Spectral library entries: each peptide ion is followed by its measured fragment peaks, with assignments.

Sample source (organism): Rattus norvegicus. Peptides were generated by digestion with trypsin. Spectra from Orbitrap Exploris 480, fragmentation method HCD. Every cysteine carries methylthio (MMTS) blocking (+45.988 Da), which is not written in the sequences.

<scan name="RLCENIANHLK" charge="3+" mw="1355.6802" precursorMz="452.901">
<productMz>110.071 120.081 129.066 129.102 130.086 136.075 146.092 147.113 155.081 165.054 175.118 182.081 183.113 197.129 212.102 239.114 240.096 251.150 252.108 253.118 257.124 260.197 270.193 296.195 323.147 323.698 324.200 363.215 365.195 387.202 391.209 397.258 419.189 424.253 431.669 436.232 443.256 447.222 494.270 495.283 511.299 515.318 520.237 523.361 548.231 565.320 582.336 592.320 613.796 626.311 634.263 643.387 645.240 646.392 647.396 652.380 662.273 672.379 695.419 747.359 775.370 805.401 808.467 882.399</productMz>
<relInt>30 16 18 39 16 15 14 32 13 8 6 31 8 6 9 10 14 9 11 12 6 9 8 10 23 8 21 6 8 8 14 8 22 6 20 13 34 7 6 8 20 24 7 7 43 9 60 7 7 8 8 7 8 16 55 11 100 6 9 7 11 6 11 9</relInt>
<ion>"immonium H" "" "" "y(1)-H2O" "y(1)-NH3" "" "" "y(1)" "" "" "" "" "" "" "" "" "" "" "" "" "" "y(2)" "b(2)" "" "int ANH" "" "" "" "int NHL" "" "" "y(3)" "b(3)" "" "" "int IANH" "" "p-NH3^3" "y(4)-NH3" "" "y(4)" "" "a(4)" "" "b(4)" "" "y(5)" "" "" "" "" "" "" "" "" "" "b(5)" "" "y(6)" "" "" "" "" ""</ion>
</scan>
ID confidence: 0.99

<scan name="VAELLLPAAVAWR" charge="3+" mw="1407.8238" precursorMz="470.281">
<productMz>110.071 120.081 129.102 132.081 136.076 141.066 141.102 143.118 147.113 159.092 169.097 169.133 171.113 175.119 183.149 185.128 185.165 187.087 197.128 199.181 201.087 213.160 227.176 230.129 240.135 243.135 258.122 276.156 284.198 296.196 300.156 314.171 347.193 368.218 368.734 371.210 385.718 413.238 427.257 432.233 446.271 458.310 460.277 480.320 481.303 485.270 498.326 526.325 531.308 540.348 561.322 571.392 602.341 626.344 639.190 639.410 644.398 654.358 673.375 684.476 743.467 743.630 770.430 842.530</productMz>
<relInt>6 14 12 7 7 6 10 14 14 10 15 100 15 14 5 5 7 16 64 7 6 5 7 22 8 5 43 8 5 18 12 12 11 6 5 9 30 13 13 22 9 26 7 5 6 5 6 13 31 5 5 41 36 5 7 8 33 5 27 60 92 5 42 28</relInt>
<ion>"" "" "" "" "" "" "" "a(2)" "" "immonium W" "" "" "b(2)" "y(1)" "" "" "" "" "" "" "" "" "" "" "int PAA" "" "" "" "" "" "b(3)" "int AEL" "" "" "" "" "y(7)^2" "b(4)" "int AELL" "y(3)" "" "" "" "" "" "" "a(5)" "b(5)" "y(4)" "" "" "" "y(5)" "" "" "b(6)" "" "" "y(6)" "" "" "" "y(7)" ""</ion>
</scan>
ID confidence: 0.99

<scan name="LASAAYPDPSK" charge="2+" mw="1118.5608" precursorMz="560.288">
<productMz>110.071 120.081 129.102 130.086 131.081 136.076 147.113 157.133 159.076 159.092 166.061 175.118 181.108 185.093 185.128 192.077 193.108 200.103 209.103 212.103 221.103 230.113 234.145 251.149 254.150 272.161 297.193 301.151 322.187 325.188 331.198 343.198 365.184 393.176 397.172 414.233 446.215 467.777 468.212 503.297 515.254 524.261 542.264 543.277 550.777 551.283 643.392 688.330 689.363 697.261 706.340 754.423 777.377 785.379 797.377 806.449 848.412 892.454 898.459 910.461 918.454 919.446 935.444 1006.480</productMz>
<relInt>21 5 28 8 17 17 19 79 22 4 6 6 9 6 67 13 8 4 48 11 8 21 4 4 14 16 4 9 14 9 82 5 4 6 4 5 7 6 6 5 5 15 6 100 6 7 5 5 5 4 52 4 60 6 17 12 23 7 6 28 4 12 84 29</relInt>
<ion>"" "" "y(1)-H2O" "y(1)-NH3" "int AS-CO" "immonium Y" "y(1)" "a(2)" "int AS" "" "" "" "" "int PS" "b(2)" "" "" "" "" "int ASA-H2O" "" "int ASA" "y(2)" "" "b(3)-H2O" "b(3)" "" "int ASAA" "" "b(4)-H2O" "y(3)" "b(4)" "" "int SAAY" "int PDPS" "b(5)" "" "" "" "" "" "" "" "y(5)" "" "p-H2O^2" "" "y(6)-H2O" "" "" "y(6)" "" "y(7)" "" "" "" "y(8)" "" "" "" "" "" "y(9)" "y(10)"</ion>
</scan>
ID confidence: 0.99